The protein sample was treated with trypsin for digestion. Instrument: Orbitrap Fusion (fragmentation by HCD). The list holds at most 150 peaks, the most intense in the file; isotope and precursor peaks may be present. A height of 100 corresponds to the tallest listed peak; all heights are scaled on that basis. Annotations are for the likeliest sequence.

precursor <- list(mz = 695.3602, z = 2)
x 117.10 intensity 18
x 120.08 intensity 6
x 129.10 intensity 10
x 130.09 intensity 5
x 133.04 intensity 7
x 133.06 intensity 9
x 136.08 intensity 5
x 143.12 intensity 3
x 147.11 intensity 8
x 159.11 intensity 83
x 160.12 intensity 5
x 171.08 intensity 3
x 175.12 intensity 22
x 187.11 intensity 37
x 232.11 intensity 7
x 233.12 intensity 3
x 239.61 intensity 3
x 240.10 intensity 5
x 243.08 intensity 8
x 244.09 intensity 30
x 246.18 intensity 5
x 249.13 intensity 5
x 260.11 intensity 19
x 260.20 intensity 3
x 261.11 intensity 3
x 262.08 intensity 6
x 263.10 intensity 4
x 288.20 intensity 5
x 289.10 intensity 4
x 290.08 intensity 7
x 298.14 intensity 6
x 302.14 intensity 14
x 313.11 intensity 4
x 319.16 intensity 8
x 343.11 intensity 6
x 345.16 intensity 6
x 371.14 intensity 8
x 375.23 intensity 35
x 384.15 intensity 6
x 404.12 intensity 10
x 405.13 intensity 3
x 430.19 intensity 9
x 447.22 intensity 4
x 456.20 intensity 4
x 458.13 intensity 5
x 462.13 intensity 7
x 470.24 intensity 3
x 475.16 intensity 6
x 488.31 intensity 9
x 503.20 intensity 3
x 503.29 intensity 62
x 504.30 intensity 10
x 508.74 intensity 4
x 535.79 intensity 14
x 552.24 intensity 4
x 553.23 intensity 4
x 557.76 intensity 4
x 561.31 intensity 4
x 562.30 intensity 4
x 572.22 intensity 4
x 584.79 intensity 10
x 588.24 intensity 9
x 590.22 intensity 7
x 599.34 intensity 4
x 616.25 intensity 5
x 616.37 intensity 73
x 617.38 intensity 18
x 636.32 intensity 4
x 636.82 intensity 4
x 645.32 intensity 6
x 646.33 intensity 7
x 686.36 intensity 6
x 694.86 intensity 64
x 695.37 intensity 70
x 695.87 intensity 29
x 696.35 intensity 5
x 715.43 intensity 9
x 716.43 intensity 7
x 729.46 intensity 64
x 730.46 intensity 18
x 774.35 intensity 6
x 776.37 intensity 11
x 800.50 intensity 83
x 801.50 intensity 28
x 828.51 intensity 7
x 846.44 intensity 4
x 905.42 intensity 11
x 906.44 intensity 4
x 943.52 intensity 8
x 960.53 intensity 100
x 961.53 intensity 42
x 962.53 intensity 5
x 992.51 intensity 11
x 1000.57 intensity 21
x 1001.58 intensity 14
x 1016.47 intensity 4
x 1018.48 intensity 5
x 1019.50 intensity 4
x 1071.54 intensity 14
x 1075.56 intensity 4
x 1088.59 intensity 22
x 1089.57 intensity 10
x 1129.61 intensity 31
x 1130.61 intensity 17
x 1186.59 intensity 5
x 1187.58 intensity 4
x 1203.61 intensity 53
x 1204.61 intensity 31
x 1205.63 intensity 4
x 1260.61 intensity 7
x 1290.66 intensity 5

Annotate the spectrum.
175.12	y1
288.20	y2
375.23	y3
503.29	y4
616.37	y5
729.46	y6
800.50	y7
960.53	y8
1088.59	y9
1203.61	y10
187.11	b2
302.14	b3
430.19	b4
590.22	b5
774.35	b7
599.34	y5-NH3
1071.54	y9-NH3
535.79	y9-H2O²⁺
1186.59	y10-NH3
572.22	b5-H2O
159.11	a2
686.36	p-H2O²⁺
244.09	internal DQ
345.16	internal C[Carbamidomethyl]AL
404.12	internal DQC[Carbamidomethyl]
475.16	internal DQC[Carbamidomethyl]A
133.04	imm. C(cam)
160.12	a2 13C
405.13	internal DQC[Carbamidomethyl] 13C
504.30	y4 13C
617.38	y5 13C
730.46	y6 13C
801.50	y7 13C
961.53	y8 13C
962.53	y8 13C2
1204.61	y10 13C
1205.63	y10 13C2

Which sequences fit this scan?
SVDQC[Carbamidomethyl]ALIQSIR, confident, 99%

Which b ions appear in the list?
b2, b3, b4, b5 and b7.

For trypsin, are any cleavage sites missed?
No missed cleavages.